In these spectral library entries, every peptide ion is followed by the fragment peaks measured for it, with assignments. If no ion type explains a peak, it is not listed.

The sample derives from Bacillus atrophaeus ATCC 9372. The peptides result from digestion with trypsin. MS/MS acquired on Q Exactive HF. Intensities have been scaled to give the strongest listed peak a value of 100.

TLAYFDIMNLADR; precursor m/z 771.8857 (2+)
120.0808 (100.0) [immonium F]
136.0755 (49.1) [immonium Y]
158.0924 (6.2) [y1-NH3]
175.1190 (24.8) [y1]
187.1437 (64.6) [a2]
197.1281 (11.5) [b2-H2O]
215.1385 (59.9) [b2]
286.1753 (23.3) [b3]
588.3053 (11.4) [y5]
596.3044 (8.3) [b5]
719.3417 (28.4) [y6]
832.4298 (19.7) [y7]
947.4542 (28.2) [y8]
1094.5269 (36.1) [y9]
1257.5779 (19.5) [y10]
1328.6202 (21.0) [y11]
Est. probability: 99%

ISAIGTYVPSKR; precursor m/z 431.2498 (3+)
136.0755 (43.3) [immonium Y]
173.1292 (17.8) [a2]
175.1185 (21.5) [y1]
183.1126 (15.9) [b2-H2O]
201.1223 (14.5) [b2]
244.1521 (9.0) [y4 2+]
254.1484 (12.7) [b3-H2O]
272.1603 (14.6) [b3]
322.1407 (8.8) [internal GTY]
445.2481 (8.8) [y8-H2O 2+]
454.2527 (12.2) [y8 2+]
487.2982 (100.0) [y4]
586.3638 (21.6) [y5]
749.4297 (24.1) [y6]
850.4695 (13.5) [y7]
907.4959 (58.9) [y8]
Est. probability: 99%

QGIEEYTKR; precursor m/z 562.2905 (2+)
86.0971 (28.2) [immonium L/I]
102.0547 (13.5) [immonium E]
175.1177 (25.1) [y1]
186.0873 (11.8) [b2]
404.2638 (19.3) [y3]
553.2883 (85.7) [parent-H2O 2+]
553.7812 (100.0) [parent-NH3 2+]
567.3273 (20.0) [y4]
696.3674 (27.7) [y5]
825.4032 (41.3) [y6]
Est. probability: 99%

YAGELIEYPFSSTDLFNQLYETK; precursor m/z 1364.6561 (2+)
235.1074 (8.3) [b2]
248.1584 (12.1) [y2]
258.1079 (14.1) [internal AGE]
300.1549 (22.4) [internal GEL]
356.2146 (8.7) [internal ELI]
359.1930 (9.3) [y3-H2O]
371.1917 (21.9) [internal AGEL]
393.1758 (12.7) [a4]
406.1975 (8.7) [internal IEY]
421.1710 (22.9) [b4]
506.2593 (13.2) [a5]
516.2401 (9.3) [b5-H2O]
534.2582 (32.0) [b5]
540.2633 (20.6) [y4]
647.3358 (15.8) [b6]
653.3454 (9.4) [y5]
758.3684 (13.3) [b7-H2O]
776.3760 (18.7) [b7]
895.4551 (32.2) [y7]
939.4561 (10.7) [b8]
1042.5128 (11.7) [y8]
1155.5864 (21.1) [y9]
1371.6654 (13.3) [y11]
1458.7037 (12.9) [b13]
1545.7061 (17.9) [y13]
1771.8474 (8.5) [y15-H2O]
1772.8180 (16.0) [y15-NH3]
1789.8751 (100.0) [y15]
1952.9423 (15.8) [y16]
2081.9551 (18.0) [y17]
2195.0198 (9.5) [y18]
Est. probability: 99%

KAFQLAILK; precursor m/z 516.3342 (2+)
84.0446 (6.4) [immonium Q-NH3]
84.0811 (100.0) [immonium K-NH3]
86.0968 (84.3) [immonium L/I]
101.0710 (4.5) [immonium Q]
101.1077 (6.0) [a1]
120.0807 (14.4) [immonium F]
129.1021 (87.2) [y1-H2O]
130.0860 (26.4) [y1-NH3]
147.1127 (39.9) [y1]
183.1130 (4.8) [b2-NH3]
200.1386 (5.4) [b2]
242.1861 (3.5) [y2-H2O]
260.1964 (17.2) [y2]
298.2122 (3.4) [internal LAI]
330.1822 (3.0) [b3-NH3]
373.2773 (6.5) [y3]
408.2513 (3.5) [y7-NH3 2+]
444.3195 (5.9) [y4]
458.2335 (2.7) [b4-NH3]
460.2527 (6.5) [internal AFQL]
507.8199 (5.8) [parent-NH3 2+]
557.4117 (3.7) [y5]
588.3562 (4.4) [b5]
642.3553 (5.5) [b6-NH3]
659.3826 (10.9) [b6]
685.4586 (4.7) [y6]
772.4661 (9.2) [b7]
832.5300 (12.7) [y7]
903.5631 (12.9) [y8]
Est. probability: 99%